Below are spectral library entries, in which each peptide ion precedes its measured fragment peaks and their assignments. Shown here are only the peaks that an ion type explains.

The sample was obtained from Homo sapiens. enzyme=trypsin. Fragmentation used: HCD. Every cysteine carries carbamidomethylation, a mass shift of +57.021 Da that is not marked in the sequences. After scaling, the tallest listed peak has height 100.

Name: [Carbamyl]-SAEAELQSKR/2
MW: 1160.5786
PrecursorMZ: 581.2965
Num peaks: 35
84.0452 22 E-H2O immonium
84.0815 40 K-NH3 immonium
86.0972 67 L/I immonium
101.0715 10 Q immonium
102.0555 49 E immonium
103.0507 16 a1
131.0450 19 b1
173.0919 21 internal-AE-CO
175.1191 71 y1
183.0767 9 internal-AE-H2O
184.0718 99 b2-H2O
201.0871 58 internal-AE
202.0819 24 b2
272.1240 12 internal-AEA
303.2139 11 y2
312.1194 9 internal-EAE-H2O
330.1298 9 internal-EAE
331.1247 58 b3
371.7138 9 y6-H2O^2+
373.2192 9 y3-NH3
390.2466 35 y3
402.1626 19 b4
416.2369 18 y7^2+
471.7540 22 y8-H2O^2+
480.7581 14 y8^2+
516.2758 15 y9^2+
518.3040 54 y4
572.7848 10 prec-NH3^2+
631.3884 87 y5
742.4139 8 y6-H2O
760.4313 68 y6
814.4352 9 y7-NH3
831.4679 100 y7
960.5118 41 y8
1031.5414 8 y9
Assignment confidence: high, 99%

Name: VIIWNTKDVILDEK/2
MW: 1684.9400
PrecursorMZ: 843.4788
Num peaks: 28
129.1022 100 y1-H2O
130.0859 30 y1-NH3
147.1125 46 y1
159.0914 34 W immonium
185.1647 91 a2
187.1076 13 internal-DV-CO
201.1226 5 internal-LD-CO
213.1593 81 b2
215.1017 15 internal-DV
216.0975 12 internal-NT
229.1179 5 internal-LD
258.1445 37 y2-H2O
272.1743 15 internal-IW-CO
276.1552 32 y2
300.1703 17 internal-IW
301.1290 6 internal-WN
326.2430 14 b3
328.1856 5 internal-DVI
345.1758 5 internal-TKD
391.1811 19 y3
414.2135 5 internal-IWN
504.2661 20 y4
680.8560 6 y11^2+
716.4142 7 y6
831.4442 16 y7
970.5256 7 b8
1060.5909 6 y9
1174.6227 13 y10
Assignment confidence: high, 99%